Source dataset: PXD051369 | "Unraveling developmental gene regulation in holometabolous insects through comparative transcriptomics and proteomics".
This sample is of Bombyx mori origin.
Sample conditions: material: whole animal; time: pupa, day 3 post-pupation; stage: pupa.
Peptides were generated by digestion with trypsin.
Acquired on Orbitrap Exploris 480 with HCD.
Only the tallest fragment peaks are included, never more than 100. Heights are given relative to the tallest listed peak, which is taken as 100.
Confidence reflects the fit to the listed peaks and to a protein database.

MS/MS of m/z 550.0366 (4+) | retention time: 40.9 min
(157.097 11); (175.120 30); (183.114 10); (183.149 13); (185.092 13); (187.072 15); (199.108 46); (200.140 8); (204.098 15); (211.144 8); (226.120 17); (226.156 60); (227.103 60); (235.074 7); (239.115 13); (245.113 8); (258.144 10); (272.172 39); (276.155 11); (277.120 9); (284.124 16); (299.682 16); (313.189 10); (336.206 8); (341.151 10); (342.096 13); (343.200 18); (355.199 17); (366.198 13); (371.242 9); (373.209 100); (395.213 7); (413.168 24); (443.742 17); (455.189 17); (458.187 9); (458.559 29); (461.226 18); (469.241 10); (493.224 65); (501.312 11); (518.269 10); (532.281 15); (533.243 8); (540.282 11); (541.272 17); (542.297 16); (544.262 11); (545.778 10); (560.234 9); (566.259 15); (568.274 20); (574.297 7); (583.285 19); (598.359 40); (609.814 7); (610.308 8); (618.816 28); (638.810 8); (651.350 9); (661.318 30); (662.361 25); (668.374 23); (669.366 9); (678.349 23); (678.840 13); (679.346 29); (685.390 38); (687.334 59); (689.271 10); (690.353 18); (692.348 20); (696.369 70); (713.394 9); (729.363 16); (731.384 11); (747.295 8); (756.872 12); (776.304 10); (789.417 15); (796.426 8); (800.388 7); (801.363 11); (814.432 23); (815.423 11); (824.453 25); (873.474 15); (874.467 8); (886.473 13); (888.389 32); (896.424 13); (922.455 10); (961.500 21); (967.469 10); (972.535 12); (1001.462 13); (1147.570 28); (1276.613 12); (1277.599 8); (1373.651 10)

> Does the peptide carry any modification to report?
No, none to report.

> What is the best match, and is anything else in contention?
- KPQDNLKPEGEFESPKPEK - firm, 99%

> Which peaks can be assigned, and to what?
276.155 y2, 373.209 y3, 598.359 y5, 299.682 y5++, 685.390 y6, 343.200 y6++, 814.432 y7, 961.500 y8, 545.778 y9++, 1147.570 y10, 1276.613 y11, 638.810 y11++, 1373.651 y12, 687.334 y12++, 458.559 y12+++, 922.455 y16++, 226.156 b2, 469.241 b4, 583.285 b5, 696.369 b6, 618.816 b11++, 692.348 b12++, 756.872 b13++, 800.388 b14++, 258.144 y2-H2O, 355.199 y3-H2O, 796.426 y7-H2O, 336.206 b3-H2O, 226.120 b4-H2O++, 566.259 b5-NH3, 679.346 b6-NH3, 609.814 b11-H2O++, 610.308 b11-NH3++, 668.374 a6, 157.097 internal SP-CO, 185.092 internal SP, 187.072 internal EG, 199.108 internal PE-CO, 227.103 internal PE, 277.120 internal EF, 284.124 internal PEG, 313.189 internal SPK, 413.168 internal PEGE, 455.189 internal PQDN, 560.234 internal PEGEF, 568.274 internal PQDNL

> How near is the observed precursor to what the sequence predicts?
The error is +5.0 ppm, given a calculated m/z of 550.0338.

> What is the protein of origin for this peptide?
Titin (A0A8R2R2V0), residues 2374 to 2392; the same sequence is also encoded elsewhere (other genes: 1).

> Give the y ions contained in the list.
y2, y3, y5, y6, y7, y8, y9, y10, y11, y12 and y16.